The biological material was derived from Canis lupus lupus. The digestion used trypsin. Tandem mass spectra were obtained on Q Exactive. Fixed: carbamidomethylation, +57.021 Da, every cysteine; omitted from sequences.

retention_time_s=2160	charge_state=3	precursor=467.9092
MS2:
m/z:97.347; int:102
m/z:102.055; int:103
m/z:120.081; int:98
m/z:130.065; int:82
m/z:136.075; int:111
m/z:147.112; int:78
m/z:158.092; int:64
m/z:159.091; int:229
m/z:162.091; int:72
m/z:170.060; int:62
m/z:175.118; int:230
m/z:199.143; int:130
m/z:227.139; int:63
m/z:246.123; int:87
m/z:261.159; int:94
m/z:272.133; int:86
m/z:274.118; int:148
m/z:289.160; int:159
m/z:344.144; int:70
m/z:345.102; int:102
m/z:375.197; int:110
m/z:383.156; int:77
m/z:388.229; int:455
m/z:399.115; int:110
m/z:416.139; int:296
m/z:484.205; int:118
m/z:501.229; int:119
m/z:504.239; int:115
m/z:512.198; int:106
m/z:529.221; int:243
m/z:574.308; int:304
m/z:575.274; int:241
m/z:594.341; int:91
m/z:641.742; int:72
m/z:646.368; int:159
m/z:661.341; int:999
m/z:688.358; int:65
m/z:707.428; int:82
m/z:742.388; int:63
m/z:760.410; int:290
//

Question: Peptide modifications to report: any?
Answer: Negative.

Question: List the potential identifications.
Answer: ANDDIIVSWVNR
Chance of being right: 0.99
Runners-up: -

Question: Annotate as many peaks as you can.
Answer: 661.341 (y5), 388.229 (y3), 574.308 (y4), 416.139 (b4), 760.410 (y6), 529.221 (b5), 175.118 (y1), 159.091 (immonium W), 289.160 (y2), 274.118 (internal SW), 501.229 (a5), 399.115 (b4-NH3), 512.198 (b5-NH3), 345.102 (internal NDD), 246.123 (internal SW-CO), 272.133 (y2-NH3), 344.144 (internal DDI), 158.092 (a2)
Probably co-isolated: EAEAMALLAEAER/3 at m/z 468.57, with 375.197 (y3), 504.239 (y4), 575.274 (y5), 688.358 (y6)